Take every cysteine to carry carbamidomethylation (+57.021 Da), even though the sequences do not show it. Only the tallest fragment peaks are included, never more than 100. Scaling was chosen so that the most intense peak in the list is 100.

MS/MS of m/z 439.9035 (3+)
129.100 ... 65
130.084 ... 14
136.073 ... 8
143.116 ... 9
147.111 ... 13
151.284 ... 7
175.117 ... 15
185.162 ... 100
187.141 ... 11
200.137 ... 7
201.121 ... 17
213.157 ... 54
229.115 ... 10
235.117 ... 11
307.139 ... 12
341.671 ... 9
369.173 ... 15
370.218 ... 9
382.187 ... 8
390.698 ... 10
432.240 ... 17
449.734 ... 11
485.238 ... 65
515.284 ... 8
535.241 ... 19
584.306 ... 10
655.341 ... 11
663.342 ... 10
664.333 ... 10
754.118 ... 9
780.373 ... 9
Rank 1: RVNDVAKDICK (0.99)
Modifications: only the fixed ones
Monoisotopic mass: 1316.6871 Da
Precursor error: +1.2 ppm
Share of listed intensity explained: 41%
Bond coverage: 8 of 10
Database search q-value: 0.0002
Protein match: Trifunctional UDP-glucose 4,6-dehydratase/UDP-4-keto-6-deoxy-D-glucose 3,5-epimerase/UDP-4-keto-L-rhamnose-reductase RHM1 (RHM1, Q9SYM5)
Position in protein: 257-267
Observed mass: 1316.689 Da
Peak labels:
y1 147.111
y2 307.139
y4 535.241
y5 663.342
b3 370.218
b4 485.238
b5 584.306
b6 655.341
b8(2+) 449.734
y1-18 129.100
y1-17 130.084

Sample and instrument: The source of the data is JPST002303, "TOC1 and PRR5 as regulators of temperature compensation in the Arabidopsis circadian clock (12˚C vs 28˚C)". The sample was obtained from Arabidopsis thaliana. The peptides result from digestion with trypsin. Data were collected with HCD fragmentation on Orbitrap Exploris 480.